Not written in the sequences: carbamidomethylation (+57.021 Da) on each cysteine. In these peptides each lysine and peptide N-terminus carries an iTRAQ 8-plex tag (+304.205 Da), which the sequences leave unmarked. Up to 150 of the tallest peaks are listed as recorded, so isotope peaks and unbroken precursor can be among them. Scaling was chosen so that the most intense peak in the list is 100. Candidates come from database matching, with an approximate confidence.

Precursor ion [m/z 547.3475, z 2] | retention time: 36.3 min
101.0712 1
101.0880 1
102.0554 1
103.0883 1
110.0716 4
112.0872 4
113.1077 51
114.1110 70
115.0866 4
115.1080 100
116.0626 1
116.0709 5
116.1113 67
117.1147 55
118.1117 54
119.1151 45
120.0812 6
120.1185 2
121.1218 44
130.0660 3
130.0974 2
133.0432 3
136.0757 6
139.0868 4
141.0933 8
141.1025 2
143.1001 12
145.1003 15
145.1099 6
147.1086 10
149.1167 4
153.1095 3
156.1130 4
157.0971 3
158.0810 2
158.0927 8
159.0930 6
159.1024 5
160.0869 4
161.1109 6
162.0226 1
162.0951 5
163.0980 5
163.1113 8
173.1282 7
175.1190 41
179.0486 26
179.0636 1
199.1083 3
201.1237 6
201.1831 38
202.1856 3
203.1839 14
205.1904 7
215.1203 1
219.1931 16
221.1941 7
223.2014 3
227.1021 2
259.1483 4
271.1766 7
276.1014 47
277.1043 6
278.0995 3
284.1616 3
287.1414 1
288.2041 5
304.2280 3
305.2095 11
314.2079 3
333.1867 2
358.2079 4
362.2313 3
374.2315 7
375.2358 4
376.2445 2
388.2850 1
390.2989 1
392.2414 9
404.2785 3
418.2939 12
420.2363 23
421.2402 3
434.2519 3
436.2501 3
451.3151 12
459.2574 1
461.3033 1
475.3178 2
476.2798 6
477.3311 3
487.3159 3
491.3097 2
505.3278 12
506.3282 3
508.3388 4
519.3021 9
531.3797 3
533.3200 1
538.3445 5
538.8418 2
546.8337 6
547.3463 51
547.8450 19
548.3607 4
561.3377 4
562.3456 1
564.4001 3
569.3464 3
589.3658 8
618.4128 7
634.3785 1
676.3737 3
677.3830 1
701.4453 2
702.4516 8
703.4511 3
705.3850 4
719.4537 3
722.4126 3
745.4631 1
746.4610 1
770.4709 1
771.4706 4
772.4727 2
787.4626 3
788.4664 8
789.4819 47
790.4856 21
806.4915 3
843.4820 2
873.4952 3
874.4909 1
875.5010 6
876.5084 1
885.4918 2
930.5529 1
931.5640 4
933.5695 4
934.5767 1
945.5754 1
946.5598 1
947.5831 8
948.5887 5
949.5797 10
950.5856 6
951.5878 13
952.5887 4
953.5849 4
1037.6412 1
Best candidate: SLITSIR - 0.95
Molecular formula: C41[13C]7H88N13[15N]O14; Mass error: -0.5 ppm; Explained intensity: 52%; Bonds covered: 6 of 6; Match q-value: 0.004; Order taken from the database: none
Matched peaks: 115.11 reporter ion, 114.11 reporter ion, 116.11 reporter ion, 117.11 reporter ion, 118.11 reporter ion, 113.11 reporter ion, 547.35 prec++, 119.12 reporter ion, 121.12 reporter ion, 175.12 y1, 547.85 prec++ isotope, 505.33 b2, 305.21 cleaved tag, 392.24 b1, 158.09 y1-NH3, 702.45 y6, 589.37 y5, 271.18 y2-NH3, 618.41 b3, 476.28 y4, 288.20 y2, 538.34 prec-H2O++, 358.21 y3-NH3, 112.09 R-NH3 immonium, 487.32 b2-H2O, 477.33 a2, 806.49 b5, 506.33 b2 isotope, 719.45 b4, 703.45 y6 isotope, 120.12 reporter ion, 701.45 b4-H2O, 538.84 prec-H2O++ isotope, 459.26 y4-NH3

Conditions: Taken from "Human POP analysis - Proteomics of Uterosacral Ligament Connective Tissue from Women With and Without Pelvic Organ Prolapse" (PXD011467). The sample originates from Homo sapiens. Sample details: material: uterosacral ligament connective tissue. Digestion: trypsin. The experiment used Q Exactive as its mass spectrometer.